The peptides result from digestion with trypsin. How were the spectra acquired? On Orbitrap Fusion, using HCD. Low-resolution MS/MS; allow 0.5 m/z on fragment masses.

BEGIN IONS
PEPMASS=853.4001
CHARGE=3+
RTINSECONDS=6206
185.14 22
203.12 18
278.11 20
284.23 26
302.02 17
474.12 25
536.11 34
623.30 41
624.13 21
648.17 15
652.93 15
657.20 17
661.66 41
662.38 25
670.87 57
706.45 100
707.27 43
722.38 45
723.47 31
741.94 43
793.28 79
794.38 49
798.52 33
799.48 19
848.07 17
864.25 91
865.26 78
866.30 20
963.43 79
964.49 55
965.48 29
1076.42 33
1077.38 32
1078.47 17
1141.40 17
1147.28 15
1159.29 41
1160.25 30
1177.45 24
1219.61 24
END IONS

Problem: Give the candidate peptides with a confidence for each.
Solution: TTVATDENDETYAAIVAAVSEEMK
Match probability: 0.99
Other contenders: n/a

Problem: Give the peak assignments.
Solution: b2-18 = 185.14 | b2 = 203.12 | y2 = 278.11 | b3-18 = 284.23 | b3 = 302.02 | b5 = 474.12 | y4 = 536.11 | y5 = 623.30 | y5+i = 624.13 | b12-18^2 = 661.66 | b12^2 = 670.87 | b13^2 = 706.45 | y6 = 722.38 | y14^2 or b14^2 = 741.94 | y7 = 793.28 | y7+i = 794.38 | b15^2 = 798.52 | b16^2 = 848.07 | y8 = 864.25 | y9 = 963.43 | y9+i = 964.49 | b22^2 = 1141.40 | y11 = 1147.28 | b11 = 1177.45